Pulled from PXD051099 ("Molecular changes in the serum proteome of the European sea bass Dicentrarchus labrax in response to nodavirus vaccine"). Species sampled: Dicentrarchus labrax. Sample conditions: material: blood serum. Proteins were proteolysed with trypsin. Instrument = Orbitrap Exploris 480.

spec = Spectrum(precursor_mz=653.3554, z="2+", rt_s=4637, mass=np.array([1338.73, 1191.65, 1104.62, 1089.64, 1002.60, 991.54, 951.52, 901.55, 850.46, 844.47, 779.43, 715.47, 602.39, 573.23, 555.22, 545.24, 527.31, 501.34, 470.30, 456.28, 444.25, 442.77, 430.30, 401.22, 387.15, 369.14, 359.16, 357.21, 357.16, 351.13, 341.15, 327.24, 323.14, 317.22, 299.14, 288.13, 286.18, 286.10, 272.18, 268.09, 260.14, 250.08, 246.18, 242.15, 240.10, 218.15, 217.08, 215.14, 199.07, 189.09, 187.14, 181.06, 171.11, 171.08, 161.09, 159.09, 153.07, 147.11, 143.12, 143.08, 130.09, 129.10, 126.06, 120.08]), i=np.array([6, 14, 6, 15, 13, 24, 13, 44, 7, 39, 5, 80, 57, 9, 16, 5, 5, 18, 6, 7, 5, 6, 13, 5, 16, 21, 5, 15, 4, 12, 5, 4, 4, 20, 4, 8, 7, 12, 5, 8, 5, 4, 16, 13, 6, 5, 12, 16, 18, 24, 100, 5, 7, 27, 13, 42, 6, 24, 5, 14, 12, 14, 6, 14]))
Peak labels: y1 at 147.11 | y2 at 246.18 | y3 at 317.22 | y4 at 430.30 | y5 at 501.34 | y6 at 602.39 | y7 at 715.47 | y8 at 901.55 | y9 at 1002.60 | y10 at 1089.64 | b2 at 217.08 | y1-H2O at 129.10 | y1-NH3 at 130.09 | y8-NH3(2+) at 442.77 | b2-H2O at 199.07 | b3-H2O at 286.10 | b4-H2O at 387.15 | b5-H2O at 573.23 | a2 at 189.09 | internal-AV-CO at 143.12 | internal-AV at 171.11 | internal-TW-CO at 260.14 | internal-LTA at 286.18 | internal-TW at 288.13 | internal-TALA at 357.21 | immonium W at 159.09
Best hit: ESSTWLTALAVK - secure
Modified residues: none | Molecular formula: C59H96N14O19 | Error: -1.0 ppm | Bonds covered: 10 of 11 | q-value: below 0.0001 | Residues the ladder does not order: E1-S2
Probably mixed in: TISTQSFSIFPFRPEAK (3+, m/z 652.68): b2 at 215.14 | y2 at 218.15 | y4 at 444.25 | y7 at 844.47 | y8 at 991.54 | y9 at 1104.62 | y10 at 1191.65 | y11 at 1338.73